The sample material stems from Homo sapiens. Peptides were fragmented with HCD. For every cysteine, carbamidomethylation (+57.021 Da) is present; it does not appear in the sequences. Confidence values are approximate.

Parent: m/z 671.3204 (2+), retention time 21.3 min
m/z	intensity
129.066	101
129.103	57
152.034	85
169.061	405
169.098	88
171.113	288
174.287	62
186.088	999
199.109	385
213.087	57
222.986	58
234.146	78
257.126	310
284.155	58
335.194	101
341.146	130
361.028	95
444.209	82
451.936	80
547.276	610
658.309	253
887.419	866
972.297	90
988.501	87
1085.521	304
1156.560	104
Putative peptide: GQAPTPDQPDTSK (0.99)
Precursor mass error: +4.0 ppm
Taxon: Homo sapiens
Precursor neutral mass: 1340.626 Da
Order not shown by the fragments: G1-Q2, P4-T5, P6-Q8, P9-D10, S12-K13
Assigned peaks:
129.066	101	unassigned
129.103	57	y1-H2O
152.034	85	unassigned
169.061	405	b2-NH3
169.098	88	int. AP
171.113	288	int. PT-CO
174.287	62	unassigned
186.088	999	b2
199.109	385	int. PT
213.087	57	int. PD
222.986	58	unassigned
234.146	78	y2
257.126	310	b3
284.155	58	unassigned
335.194	101	y3
341.146	130	int. PDQ
361.028	95	unassigned
444.209	82	y8 2+
451.936	80	unassigned
547.276	610	y5
658.309	253	y6-NH3
887.419	866	y8
972.297	90	unassigned
988.501	87	unassigned
1085.521	304	y10
1156.560	104	y11